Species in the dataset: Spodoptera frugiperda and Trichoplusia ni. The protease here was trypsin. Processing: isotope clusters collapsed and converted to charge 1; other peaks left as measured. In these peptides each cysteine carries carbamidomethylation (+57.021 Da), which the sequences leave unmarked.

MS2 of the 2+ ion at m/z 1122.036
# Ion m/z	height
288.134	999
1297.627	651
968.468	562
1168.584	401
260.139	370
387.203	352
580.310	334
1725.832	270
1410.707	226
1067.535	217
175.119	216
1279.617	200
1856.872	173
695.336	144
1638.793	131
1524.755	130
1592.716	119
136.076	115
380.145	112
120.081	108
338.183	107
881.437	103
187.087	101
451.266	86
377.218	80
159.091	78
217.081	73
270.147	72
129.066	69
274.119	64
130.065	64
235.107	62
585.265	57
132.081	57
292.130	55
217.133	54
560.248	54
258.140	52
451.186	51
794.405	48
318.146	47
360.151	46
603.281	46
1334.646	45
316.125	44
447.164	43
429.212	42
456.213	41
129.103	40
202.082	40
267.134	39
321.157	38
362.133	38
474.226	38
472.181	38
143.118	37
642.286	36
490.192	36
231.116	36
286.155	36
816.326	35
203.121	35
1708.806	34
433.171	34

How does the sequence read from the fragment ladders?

Converting the precursor at m/z 1122.036 (2+) to neutral mass gives 2242.057 Da.

From a start of water plus a proton (19.018), the y ions read from the C-terminal end:
y1 175.119: +156.101 = R
y2 338.183: +163.064 = Y
y3 451.266: +113.083 = L/I
y4 580.310: +129.044 = E
y5 695.336: +115.026 = D
y6 794.405: +99.069 = V
y7 881.437: +87.032 = S
y8 968.468: +87.031 = S
y9 1067.535: +99.067 = V
y10 1168.584: +101.049 = T
y11 1297.627: +129.043 = E
y12 1410.707: +113.080 = L/I
y13 1524.755: +114.048 = N
y14 1638.793: +114.038 = N
y15 1725.832: +87.039 = S
y16 1856.872: +131.040 = M
From the end of the y ladder to the whole peptide (MH+): 386.19 = a gap that this step does not resolve

b ions in order from the N-terminus, measured from a proton (1.007):
b2 288.134: +287.127 = a gap (could be M + R, or T + W, in either order)
b3 387.203: +99.069 = V

These steps get as far as [287.127]VMSNNLETVSSVDELYR, leaving the gaps open. L is written for L/I.

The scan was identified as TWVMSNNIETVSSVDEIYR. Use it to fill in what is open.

The gap of 287.127 is TW, calculated 287.127.
Total: 2242.058 Da calculated, 2242.057 Da from the precursor.

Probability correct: 0.99
Matched peaks: {"136.076": "immonium Y", "159.091": "immonium W", "175.119": "y1", "202.082": "internal SN", "203.121": "internal VM-CO", "231.116": "internal VM", "260.139": "a2", "286.155": "internal WV", "288.134": "b2", "316.125": "internal SNN", "318.146": "internal VMS", "321.157": "y2-NH3", "338.183": "y2", "387.203": "b3", "429.212": "internal SNNI", "447.164": "internal MSNN", "451.266": "y3", "580.310": "y4", "695.336": "y5", "794.405": "y6", "881.437": "y7", "968.468": "y8", "1067.535": "y9", "1168.584": "y10", "1279.617": "y11-H2O", "1297.627": "y11", "1410.707": "y12", "1524.755": "y13", "1638.793": "y14", "1708.806": "y15-NH3", "1725.832": "y15", "1856.872": "y16"}